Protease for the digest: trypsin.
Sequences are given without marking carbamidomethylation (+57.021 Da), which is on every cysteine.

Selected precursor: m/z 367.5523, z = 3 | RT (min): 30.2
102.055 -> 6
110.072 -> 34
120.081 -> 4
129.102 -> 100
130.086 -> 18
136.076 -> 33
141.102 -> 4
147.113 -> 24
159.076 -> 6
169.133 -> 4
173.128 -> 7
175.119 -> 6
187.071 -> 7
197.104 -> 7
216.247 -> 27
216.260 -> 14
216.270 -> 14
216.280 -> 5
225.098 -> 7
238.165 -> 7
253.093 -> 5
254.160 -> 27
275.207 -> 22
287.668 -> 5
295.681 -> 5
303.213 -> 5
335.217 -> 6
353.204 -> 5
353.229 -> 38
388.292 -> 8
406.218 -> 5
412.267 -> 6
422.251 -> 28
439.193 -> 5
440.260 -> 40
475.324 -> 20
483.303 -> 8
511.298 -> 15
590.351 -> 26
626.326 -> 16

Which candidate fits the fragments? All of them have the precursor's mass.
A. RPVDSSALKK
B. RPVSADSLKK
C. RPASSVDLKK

B.

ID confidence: 0.99
Fragment ions:
  147.11 y1
  275.21 y2
  388.29 y3
  475.32 y4
  238.17 y4^2
  590.35 y5
  295.68 y5^2
  254.16 b2
  353.23 b3
  440.26 b4
  511.30 b5
  626.33 b6
  129.10 y1-H2O
  130.09 y1-NH3
  335.22 b3-H2O
  422.25 b4-H2O
  412.27 a4
  483.30 a5
  159.08 internal SA
  187.07 internal AD